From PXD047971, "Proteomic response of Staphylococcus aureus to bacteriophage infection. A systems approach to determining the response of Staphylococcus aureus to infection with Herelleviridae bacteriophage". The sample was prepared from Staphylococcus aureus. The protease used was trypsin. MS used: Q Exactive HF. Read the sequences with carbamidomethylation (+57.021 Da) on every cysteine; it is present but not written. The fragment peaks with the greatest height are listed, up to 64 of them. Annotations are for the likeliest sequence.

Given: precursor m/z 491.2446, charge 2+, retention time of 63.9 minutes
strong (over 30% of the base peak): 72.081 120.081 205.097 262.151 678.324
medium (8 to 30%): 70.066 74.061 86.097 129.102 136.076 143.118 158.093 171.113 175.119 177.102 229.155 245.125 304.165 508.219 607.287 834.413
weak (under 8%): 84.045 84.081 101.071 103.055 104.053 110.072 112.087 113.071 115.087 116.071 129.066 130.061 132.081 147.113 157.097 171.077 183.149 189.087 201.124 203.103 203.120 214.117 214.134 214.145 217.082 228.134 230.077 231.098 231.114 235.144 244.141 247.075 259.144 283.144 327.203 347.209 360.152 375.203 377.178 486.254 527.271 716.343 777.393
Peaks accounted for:
175.119: y1
262.151: y2
377.178: y3
508.219: y4
607.287: y5
678.324: y6
777.393: y7
834.413: y8
205.097: b2
304.165: b3
375.203: b4
158.093: y1-17
244.141: y2-18
245.125: y2-17
360.152: y3-17
177.102: a2
347.209: a4
129.102: int. GV-28
143.118: int. VA-28
157.097: int. GV
171.113: int. VA
203.120: int. VM-28
228.134: int. GVA
231.114: int. VM
247.075: int. MD
327.203: int. GVAV
72.081: V immonium
104.053: M immonium
112.087: R-17 immonium
120.081: F immonium
Peptide: FGVAVMDSR
Assignment confidence: high
Modified residues: none; Formula: C42H68N12O13S; Matched intensity: 78%; Bonds covered: 8 of 8; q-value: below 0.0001; Organism: Staphylococcus aureus; Precursor neutral mass: 980.475 Da; Residues whose order the peaks leave open: none